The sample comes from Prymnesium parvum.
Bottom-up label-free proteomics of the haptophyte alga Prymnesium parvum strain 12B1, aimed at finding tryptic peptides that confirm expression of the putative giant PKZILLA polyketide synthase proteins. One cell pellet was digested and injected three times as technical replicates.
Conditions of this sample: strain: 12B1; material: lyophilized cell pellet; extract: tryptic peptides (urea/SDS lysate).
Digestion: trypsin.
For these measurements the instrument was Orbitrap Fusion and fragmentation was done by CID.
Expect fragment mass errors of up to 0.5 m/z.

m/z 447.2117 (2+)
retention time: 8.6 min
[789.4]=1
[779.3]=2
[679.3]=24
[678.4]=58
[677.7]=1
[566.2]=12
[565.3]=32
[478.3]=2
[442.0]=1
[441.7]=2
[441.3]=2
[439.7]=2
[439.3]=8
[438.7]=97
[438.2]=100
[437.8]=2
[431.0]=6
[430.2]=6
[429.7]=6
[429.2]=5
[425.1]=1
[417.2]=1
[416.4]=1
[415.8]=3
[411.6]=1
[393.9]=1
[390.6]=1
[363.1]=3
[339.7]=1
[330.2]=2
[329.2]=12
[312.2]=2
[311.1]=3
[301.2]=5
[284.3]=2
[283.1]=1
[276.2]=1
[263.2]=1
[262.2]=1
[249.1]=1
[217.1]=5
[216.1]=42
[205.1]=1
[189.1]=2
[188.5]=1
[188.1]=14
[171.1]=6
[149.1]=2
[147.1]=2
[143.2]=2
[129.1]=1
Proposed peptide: NTLSDSEK - very strong, 99%
Modifications: none
Molecular formula: C35H60N10O17
Precursor mass error: -5.5 ppm
Share of listed intensity explained: 62%
Bond coverage: 3 of 7
Source protein: Uncharacterized protein (AB1Y20_014575, A0AB34IES0)
Protein positions: 570-577
Organism: Prymnesium parvum
Neutral mass: 892.409 Da
Peak annotations: y3 363.1, y5 565.3, y6 678.4, b2 216.1, b3 329.2, b3-H2O 311.1, a2 188.1, a3 301.2, prec-H2O(2+) 438.2, y5 13C 566.2, y6 13C 679.3